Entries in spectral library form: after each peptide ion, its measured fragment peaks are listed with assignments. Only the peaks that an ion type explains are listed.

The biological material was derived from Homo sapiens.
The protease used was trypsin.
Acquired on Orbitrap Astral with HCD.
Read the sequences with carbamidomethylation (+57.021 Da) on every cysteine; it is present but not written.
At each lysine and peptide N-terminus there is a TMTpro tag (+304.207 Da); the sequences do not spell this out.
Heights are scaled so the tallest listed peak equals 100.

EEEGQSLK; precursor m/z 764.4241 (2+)
305.213 40 intact tag
390.258 7 y4++
406.261 24 a1+
434.258 82 b1+
451.319 100 y1+
535.308 11 a2+
563.302 37 b2+
564.404 17 y2+
651.436 41 y3+
664.346 10 a3+
692.344 35 b3+
749.370 18 b4+
755.419 15 precursor-H2O++
779.494 11 y4+
836.516 40 y5+
849.433 10 a5+
877.427 42 b5+
946.451 22 b6-H2O+
964.454 37 b6+
965.554 13 y6+
1049.546 11 a7+
1059.528 24 b7-H2O+
1077.540 31 b7+
1094.605 36 y7+
Posterior probability: 99%

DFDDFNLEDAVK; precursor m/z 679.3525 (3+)
120.080 76 imm. F
187.073 2 DA internal
200.139 5 NL-CO internal
215.139 4 LE-CO internal
228.135 5 NL internal
235.107 3 FD-CO internal
243.133 5 LE internal
262.118 10 FN internal
263.101 3 FD internal
305.214 7 intact tag
316.113 3 EDA internal
340.149 3 LED-H2O internal
357.177 2 NLE internal
358.161 8 LED internal
420.241 17 b1+
434.293 3 y1-NH3+
451.320 84 y1+
550.388 31 y2+
567.307 12 b2+
621.425 10 y3+
682.335 21 b3+
736.455 17 y4+
779.359 3 b4-H2O+
797.364 100 b4+
847.485 3 y5-H2O+
865.489 7 y5+
916.439 6 a5+
944.433 34 b5+
1030.482 7 a6+
1040.463 3 b6-H2O+
1058.475 44 b6+
1171.566 3 b7+
Posterior probability: 99%

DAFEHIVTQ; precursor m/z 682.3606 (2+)
110.071 86 imm. H
120.080 4 imm. F
147.076 7 y1+
223.153 2 HI-CO internal
248.123 5 y2+
251.148 5 HI internal
267.110 3 EH internal
420.240 8 b1+
443.721 4 b5-H2O++
452.726 87 b5++
463.288 2 a2+
491.278 6 b2+
638.345 11 b3+
726.378 2 y6+
739.395 7 a4+
767.387 100 b4+
856.426 2 y7-NH3+
876.449 3 a5+
904.452 7 b5+
Posterior probability: 98%

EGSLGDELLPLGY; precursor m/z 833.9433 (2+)
182.080 19 y1+
239.102 23 y2+
268.165 36 PLG internal
305.216 18 intact tag
352.188 17 y3+
434.258 47 b1+
449.237 60 y4+
578.308 47 b3+
663.399 13 a4+
673.381 11 b4-H2O+
691.392 25 b4+
863.443 48 b6+
992.486 100 b7+
1077.578 34 a8+
1105.564 44 b8+
1190.655 14 a9+
1218.648 62 b9+
Posterior probability: 99%

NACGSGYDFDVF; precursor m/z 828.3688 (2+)
120.080 74 imm. F
136.075 100 imm. Y
265.155 25 y2+
305.213 18 intact tag
378.127 24 DFD internal
419.258 21 b1+
462.299 28 a2+
490.296 55 b2+
541.191 15 YDFD internal
650.322 53 b3+
707.344 20 b4+
766.383 16 a5+
794.383 38 b5+
851.394 70 b6+
1129.495 35 b8+
Posterior probability: 99%